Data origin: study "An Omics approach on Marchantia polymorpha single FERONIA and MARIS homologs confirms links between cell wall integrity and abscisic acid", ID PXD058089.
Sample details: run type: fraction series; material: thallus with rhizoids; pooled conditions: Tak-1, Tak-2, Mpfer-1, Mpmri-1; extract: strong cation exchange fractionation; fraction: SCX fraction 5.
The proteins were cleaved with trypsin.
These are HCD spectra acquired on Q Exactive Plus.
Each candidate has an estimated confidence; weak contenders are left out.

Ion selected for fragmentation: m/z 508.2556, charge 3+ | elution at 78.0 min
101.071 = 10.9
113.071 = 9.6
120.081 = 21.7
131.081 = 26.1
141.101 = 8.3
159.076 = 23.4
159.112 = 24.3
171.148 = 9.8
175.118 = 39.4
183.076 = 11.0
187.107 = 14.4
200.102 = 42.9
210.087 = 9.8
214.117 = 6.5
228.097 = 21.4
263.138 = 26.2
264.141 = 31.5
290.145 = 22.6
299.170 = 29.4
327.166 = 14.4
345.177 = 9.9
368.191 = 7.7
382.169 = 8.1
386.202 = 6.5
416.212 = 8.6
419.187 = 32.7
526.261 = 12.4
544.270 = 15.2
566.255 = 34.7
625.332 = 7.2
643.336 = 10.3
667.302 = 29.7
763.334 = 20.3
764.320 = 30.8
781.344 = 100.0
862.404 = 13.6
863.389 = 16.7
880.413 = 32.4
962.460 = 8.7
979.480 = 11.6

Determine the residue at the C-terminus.
The residue is arginine (R).

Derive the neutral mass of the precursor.
1521.745 Da; that is (m/z − 1.00728) times 3.

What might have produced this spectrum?
ASSVAQVVNTFEDR [almost certain, 99%]

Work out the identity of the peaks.
imm Q 101.071 | imm F 120.081 | a(2) 131.081 | b(2) 159.076 | internal-SV-CO 159.112 | y(1) 175.118 | internal-SV 187.107 | internal-AQ 200.102 | internal-VN 214.117 | b(3)-H2O 228.097 | y(2) 290.145 | internal-VAQ 299.170 | b(4)-H2O 327.166 | b(4) 345.177 | y(6)-H2O²⁺ 382.169 | internal-SVAQ 386.202 | b(5) 416.212 | y(3) 419.187 | b(6)-H2O 526.261 | b(6) 544.270 | y(4) 566.255 | b(7)-H2O 625.332 | b(7) 643.336 | y(5) 667.302 | y(6)-H2O 763.334 | y(6)-NH3 764.320 | y(6) 781.344 | y(7)-H2O 862.404 | y(7)-NH3 863.389 | y(7) 880.413 | y(8)-NH3 962.460 | y(8) 979.480